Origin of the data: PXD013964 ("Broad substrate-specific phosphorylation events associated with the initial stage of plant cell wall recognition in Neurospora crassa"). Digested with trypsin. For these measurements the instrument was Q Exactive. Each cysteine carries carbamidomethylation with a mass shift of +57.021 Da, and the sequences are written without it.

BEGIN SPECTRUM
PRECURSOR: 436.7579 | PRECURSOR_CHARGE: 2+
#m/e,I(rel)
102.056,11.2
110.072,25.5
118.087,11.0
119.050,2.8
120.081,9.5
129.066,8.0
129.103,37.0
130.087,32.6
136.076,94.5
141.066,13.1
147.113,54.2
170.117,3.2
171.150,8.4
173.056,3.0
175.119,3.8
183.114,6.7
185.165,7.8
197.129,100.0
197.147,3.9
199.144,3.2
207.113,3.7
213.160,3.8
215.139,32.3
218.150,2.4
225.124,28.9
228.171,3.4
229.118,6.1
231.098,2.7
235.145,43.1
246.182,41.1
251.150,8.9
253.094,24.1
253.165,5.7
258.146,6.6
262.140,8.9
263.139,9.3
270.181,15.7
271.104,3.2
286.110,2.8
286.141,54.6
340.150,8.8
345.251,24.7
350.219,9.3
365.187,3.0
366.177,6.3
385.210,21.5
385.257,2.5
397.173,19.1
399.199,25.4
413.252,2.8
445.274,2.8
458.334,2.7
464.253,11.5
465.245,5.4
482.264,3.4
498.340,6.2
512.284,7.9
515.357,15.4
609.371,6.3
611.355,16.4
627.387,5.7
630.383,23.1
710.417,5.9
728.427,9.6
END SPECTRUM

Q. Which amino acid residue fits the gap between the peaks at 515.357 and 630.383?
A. The residue matching the gap of 115.026 is aspartate (D), residue mass 115.027.

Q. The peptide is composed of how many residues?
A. Residue count: 8.

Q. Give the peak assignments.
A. y_1 147.113, y_2 246.182, y_3 345.251, y_4 458.334, y_5 515.357, y_6 630.383, y_1-H2O 129.103, y_1-NH3 130.087, y_2-H2O 228.171, b_2-H2O 225.124, b_3-H2O 340.150, b_4-H2O 397.173, a_1 102.056, a_2 215.139, internal GLV 270.181, internal LDG 286.141, internal DGLV 385.210

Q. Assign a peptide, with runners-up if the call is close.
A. ELDGLVVK
Est. probability: 99%

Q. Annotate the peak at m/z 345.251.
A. At m/z 345.251: y_3, corresponding to the last 3 residues (VVK), charge 1+.